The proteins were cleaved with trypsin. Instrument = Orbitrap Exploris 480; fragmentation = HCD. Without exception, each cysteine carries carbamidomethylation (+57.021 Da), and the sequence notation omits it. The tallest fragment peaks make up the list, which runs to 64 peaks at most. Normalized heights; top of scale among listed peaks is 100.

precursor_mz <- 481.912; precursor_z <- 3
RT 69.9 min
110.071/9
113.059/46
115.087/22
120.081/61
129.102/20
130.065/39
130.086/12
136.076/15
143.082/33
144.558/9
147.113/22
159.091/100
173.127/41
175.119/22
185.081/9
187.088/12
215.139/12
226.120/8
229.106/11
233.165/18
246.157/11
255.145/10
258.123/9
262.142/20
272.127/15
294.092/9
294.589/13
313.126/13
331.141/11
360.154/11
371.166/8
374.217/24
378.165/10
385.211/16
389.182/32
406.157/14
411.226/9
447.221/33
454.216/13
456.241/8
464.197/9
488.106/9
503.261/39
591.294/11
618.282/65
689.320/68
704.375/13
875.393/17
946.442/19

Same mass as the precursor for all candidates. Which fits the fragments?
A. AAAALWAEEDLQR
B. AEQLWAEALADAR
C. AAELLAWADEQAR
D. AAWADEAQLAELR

Option: C; peptide: AAELLAWADEQAR.

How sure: 99%
Labelled peaks: a2 (115.087), b2 (143.082), Imm-W (159.091), y1 (175.119), y2 (246.157), internal AW (258.123), b3 (272.127), y3 (374.217), b4 (385.211), y4 (503.261), y5 (618.282), y6 (689.320), y7 (875.393), y8 (946.442)